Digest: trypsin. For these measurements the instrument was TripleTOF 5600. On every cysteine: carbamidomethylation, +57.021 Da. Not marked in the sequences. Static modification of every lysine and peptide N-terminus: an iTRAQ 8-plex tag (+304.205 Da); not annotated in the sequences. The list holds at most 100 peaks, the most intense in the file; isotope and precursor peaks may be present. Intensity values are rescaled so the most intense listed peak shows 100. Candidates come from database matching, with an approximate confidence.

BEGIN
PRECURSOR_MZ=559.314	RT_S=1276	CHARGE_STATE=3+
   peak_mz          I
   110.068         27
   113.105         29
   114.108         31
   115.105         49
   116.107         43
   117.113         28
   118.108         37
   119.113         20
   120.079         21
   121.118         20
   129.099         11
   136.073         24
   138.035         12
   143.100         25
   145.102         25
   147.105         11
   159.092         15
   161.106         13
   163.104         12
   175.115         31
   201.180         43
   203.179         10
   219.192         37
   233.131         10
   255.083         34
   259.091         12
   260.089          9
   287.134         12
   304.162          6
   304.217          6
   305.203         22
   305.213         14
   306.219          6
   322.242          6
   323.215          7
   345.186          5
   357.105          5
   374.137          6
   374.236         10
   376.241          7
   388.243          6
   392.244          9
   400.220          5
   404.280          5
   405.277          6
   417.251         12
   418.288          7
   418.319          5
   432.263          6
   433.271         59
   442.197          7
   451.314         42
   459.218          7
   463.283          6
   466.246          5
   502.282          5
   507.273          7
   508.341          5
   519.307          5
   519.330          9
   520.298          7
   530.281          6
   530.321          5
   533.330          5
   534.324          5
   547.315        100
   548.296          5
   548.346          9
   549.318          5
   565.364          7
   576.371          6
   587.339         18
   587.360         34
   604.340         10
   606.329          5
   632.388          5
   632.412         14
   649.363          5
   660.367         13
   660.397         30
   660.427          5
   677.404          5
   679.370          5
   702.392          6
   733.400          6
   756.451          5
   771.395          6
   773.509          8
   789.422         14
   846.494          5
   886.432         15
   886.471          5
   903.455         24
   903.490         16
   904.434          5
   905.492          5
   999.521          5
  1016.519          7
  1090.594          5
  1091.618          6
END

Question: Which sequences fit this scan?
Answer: QNLINSDGIIER
How sure: firm, 99%

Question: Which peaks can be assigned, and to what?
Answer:
  113.105 reporter ion
  114.108 reporter ion
  115.105 reporter ion
  116.107 reporter ion
  117.113 reporter ion
  118.108 reporter ion
  119.113 reporter ion
  121.118 reporter ion
  260.089 SDG internal
  287.134 y2-NH3
  304.162 y2
  305.213 tag ion
  306.219 tag ion 13C
  400.220 y3-NH3
  405.277 a1
  417.251 y3
  433.271 b1
  519.330 a2
  530.281 b2-NH3
  530.321 y4
  547.315 b2
  587.360 y5
  632.412 a3
  660.397 b3
  702.392 y6
  756.451 b4-NH3
  771.395 y7-H2O
  789.422 y7
  886.432 y8-NH3
  903.455 y8
  999.521 y9-NH3
  1016.519 y9

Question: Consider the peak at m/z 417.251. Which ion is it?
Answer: What appears at m/z 417.251 is y3, namely the last 3 residues (IER), charge 1+.

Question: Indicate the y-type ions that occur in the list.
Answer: y2, y3, y4, y5, y6, y7, y8 and y9.

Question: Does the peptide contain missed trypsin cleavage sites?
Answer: No site was missed.

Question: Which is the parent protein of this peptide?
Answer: Lipoxygenase (Ahy_A08g038996, A0A445BVA9), residues 638 to 649; number of other genes with the same peptide: 5.